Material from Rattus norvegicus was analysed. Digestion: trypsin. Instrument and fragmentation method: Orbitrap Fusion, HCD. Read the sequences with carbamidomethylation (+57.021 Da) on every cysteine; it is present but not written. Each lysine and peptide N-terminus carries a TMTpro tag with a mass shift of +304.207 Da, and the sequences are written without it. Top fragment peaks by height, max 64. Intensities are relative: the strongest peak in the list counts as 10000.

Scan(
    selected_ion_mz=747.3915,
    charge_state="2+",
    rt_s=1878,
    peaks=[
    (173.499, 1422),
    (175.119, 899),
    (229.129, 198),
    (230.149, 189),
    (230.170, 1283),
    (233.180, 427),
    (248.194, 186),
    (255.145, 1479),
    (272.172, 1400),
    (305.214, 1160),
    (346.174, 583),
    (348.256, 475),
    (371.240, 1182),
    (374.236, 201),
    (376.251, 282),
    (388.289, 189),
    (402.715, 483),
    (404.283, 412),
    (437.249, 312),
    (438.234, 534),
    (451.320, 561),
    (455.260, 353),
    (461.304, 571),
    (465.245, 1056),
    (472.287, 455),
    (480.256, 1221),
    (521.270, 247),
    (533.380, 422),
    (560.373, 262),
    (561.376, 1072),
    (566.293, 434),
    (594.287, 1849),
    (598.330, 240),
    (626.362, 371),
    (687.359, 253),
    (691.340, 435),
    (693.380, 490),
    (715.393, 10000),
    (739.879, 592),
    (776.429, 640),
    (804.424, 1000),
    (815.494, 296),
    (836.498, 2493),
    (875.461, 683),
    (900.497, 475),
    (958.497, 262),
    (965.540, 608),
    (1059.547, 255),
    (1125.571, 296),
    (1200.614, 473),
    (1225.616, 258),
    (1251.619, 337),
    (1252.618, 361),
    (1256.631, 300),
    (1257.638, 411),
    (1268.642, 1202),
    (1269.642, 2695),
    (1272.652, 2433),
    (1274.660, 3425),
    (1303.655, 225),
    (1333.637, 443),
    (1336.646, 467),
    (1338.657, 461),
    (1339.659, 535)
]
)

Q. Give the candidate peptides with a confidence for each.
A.
  CEPIAM(ox)TVPR - confident

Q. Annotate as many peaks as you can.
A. 175.119 is y1; 255.145 is y2-NH3; 272.172 is y2; 305.214 is whole tag; 371.240 is y3; 437.249 is a1; 455.260 is y4-NH3; 465.245 is b1; 472.287 is y4; 566.293 is a2; 594.287 is b2; 626.362 is y6-CH4SO; 691.340 is b3; 715.393 is p-CH4SO(2+); 776.429 is a4; 804.424 is b4; 836.498 is y8-CH4SO; 875.461 is b5; 900.497 is y8; 958.497 is b6-CH4SO; 965.540 is y9-CH4SO; 1059.547 is b7-CH4SO

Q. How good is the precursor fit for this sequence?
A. Error -1.2 ppm vs. calculated m/z 747.3924.

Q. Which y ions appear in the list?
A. y1, y2, y3, y4 and y8.